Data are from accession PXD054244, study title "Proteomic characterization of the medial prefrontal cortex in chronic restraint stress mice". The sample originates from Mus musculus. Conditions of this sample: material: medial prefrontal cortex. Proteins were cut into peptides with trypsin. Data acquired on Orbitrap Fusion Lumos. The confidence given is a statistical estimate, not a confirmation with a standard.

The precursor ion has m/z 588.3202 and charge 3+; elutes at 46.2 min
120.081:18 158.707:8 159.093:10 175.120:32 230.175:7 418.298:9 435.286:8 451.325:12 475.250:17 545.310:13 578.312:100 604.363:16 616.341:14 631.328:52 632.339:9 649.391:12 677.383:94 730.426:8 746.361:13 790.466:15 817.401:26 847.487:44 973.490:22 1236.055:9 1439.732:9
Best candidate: [TMTpro]-SADVLGVADGVGGWR
How sure: 99%
Mods: a TMTpro tag on the N-terminus | Molecular formula: C71[13C]7H124N20[15N]2O24 | Precursor mass error: +3.0 ppm | Explained intensity: 77% | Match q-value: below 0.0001 | Species: Mus musculus | Residues whose order the peaks leave open: S1-D3, G10-V11, G12-W14
Matched peaks:
ion	m/z
W immonium	159.093
y1	175.120
a2	435.286
y4	475.250
b3	578.312
y6	631.328
a4	649.391
b4	677.383
y7	746.361
b5	790.466
y8	817.401
b6	847.487
y10	973.490